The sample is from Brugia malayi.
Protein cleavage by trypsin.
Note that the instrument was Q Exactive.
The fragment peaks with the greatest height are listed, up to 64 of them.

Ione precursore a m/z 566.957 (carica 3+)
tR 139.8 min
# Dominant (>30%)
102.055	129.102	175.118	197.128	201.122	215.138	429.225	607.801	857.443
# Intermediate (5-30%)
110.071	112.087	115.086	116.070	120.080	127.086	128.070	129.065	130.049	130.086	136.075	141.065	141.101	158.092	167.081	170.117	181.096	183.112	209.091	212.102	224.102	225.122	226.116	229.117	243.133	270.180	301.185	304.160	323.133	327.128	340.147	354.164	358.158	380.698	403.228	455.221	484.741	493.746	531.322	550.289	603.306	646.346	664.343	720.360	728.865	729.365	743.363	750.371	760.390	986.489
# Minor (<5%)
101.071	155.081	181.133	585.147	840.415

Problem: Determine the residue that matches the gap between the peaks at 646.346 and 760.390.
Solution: Between the peaks lies a gap of 114.044, matching asparagine (N), for which the residue mass is 114.043.

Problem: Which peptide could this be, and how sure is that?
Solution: EIELDIEPNDKVER
Est. probability: 99%

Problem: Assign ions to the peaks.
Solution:
- 175.118: y1
- 304.160: y2
- 403.228: y3
- 531.322: y4
- 646.346: y5
- 760.390: y6
- 380.698: y6++
- 857.443: y7
- 429.225: y7++
- 986.489: y8
- 493.746: y8++
- 550.289: y9++
- 607.801: y10++
- 664.343: y11++
- 728.865: y12++
- 243.133: b2
- 158.092: y1-NH3
- 743.363: y6-NH3
- 840.415: y7-NH3
- 484.741: y8-H2O++
- 225.122: b2-H2O
- 354.164: b3-H2O
- 102.055: a1
- 215.138: a2
- 201.122: internal LD-CO
- 212.102: internal PN
- 229.117: internal LD
- 327.128: internal PND
- 340.147: internal ELD-H2O
- 358.158: internal ELD
- 455.221: internal PNDK
- 112.087: R-NH3 immonium
- 729.365: y12++ 13C

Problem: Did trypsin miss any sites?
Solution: 1, located after K11.

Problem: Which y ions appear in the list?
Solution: y1, y2, y3, y4, y5, y6, y7, y8, y9, y10, y11 and y12.

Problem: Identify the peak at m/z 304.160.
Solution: The ion y2 gives the peak at m/z 304.160; it corresponds to the last 2 residues (ER), charge 1+.

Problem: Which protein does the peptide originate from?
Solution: Ubiquitin-like protein NEDD8 (bma-ned-8, A0A0J9Y5V7), residues 12 to 25.